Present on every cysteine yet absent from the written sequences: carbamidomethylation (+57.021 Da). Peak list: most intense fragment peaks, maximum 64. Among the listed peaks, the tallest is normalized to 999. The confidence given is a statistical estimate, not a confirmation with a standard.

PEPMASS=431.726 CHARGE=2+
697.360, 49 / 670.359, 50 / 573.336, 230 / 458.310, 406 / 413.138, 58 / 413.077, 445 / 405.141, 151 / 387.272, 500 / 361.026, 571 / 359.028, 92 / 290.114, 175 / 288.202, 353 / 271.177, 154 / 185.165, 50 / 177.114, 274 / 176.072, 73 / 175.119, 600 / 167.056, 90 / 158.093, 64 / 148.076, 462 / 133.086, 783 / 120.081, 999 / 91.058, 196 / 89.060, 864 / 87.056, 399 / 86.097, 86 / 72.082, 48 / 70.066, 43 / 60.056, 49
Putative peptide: (+27.99)-FNDAVIR
P(correct): 0.90
Elemental formula: C38H59N11O12; Calculated mass: 861.4345 Da; Matched intensity: 57%; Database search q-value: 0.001; Stretches of unproven order: none
Interpreted peaks: 72.08 is V immonium; 86.10 is L/I immonium; 87.06 is N immonium; 120.08 is F immonium; 148.08 is a1; 158.09 is y1-NH3; 175.12 is y1; 176.07 is b1; 271.18 is y2-NH3; 288.20 is y2; 290.11 is b2; 387.27 is y3; 405.14 is b3; 458.31 is y4; 573.34 is y5; 670.36 is y6-NH3

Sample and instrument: The digestion used trypsin. Ion dissociation was performed by HCD.